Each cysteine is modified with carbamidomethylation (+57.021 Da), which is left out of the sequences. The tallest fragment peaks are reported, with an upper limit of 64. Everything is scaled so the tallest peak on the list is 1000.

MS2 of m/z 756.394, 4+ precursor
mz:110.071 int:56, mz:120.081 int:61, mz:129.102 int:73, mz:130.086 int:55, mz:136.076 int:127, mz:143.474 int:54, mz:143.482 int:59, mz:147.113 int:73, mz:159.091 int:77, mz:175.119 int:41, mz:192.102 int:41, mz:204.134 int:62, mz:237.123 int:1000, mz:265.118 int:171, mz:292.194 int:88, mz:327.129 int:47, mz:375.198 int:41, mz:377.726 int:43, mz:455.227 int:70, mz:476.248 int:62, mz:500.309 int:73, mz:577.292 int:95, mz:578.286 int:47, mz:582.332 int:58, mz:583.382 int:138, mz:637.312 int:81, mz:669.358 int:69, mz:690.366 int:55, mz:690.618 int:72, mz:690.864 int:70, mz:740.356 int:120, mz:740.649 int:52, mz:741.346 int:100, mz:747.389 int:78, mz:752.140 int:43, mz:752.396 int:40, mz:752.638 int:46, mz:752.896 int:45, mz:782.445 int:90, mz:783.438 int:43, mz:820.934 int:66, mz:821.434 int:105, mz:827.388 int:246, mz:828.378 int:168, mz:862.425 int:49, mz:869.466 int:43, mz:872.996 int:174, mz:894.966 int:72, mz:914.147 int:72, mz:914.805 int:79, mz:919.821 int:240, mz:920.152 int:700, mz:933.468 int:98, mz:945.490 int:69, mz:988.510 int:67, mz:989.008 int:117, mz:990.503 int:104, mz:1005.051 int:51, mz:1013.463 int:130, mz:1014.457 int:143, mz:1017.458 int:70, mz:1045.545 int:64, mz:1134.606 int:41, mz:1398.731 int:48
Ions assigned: none made
ID: unidentified
Neutral mass: 3021.547 Da

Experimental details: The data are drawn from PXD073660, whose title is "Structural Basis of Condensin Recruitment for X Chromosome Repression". Sample source (organism): Caenorhabditis elegans. Sample details: treatment: BS3 cross-linking; dose: 0.5 mM BS3; extract: in-gel trypsin digest of cross-linked bands. The enzyme used for digestion was trypsin. MS instrument: Orbitrap Ascend.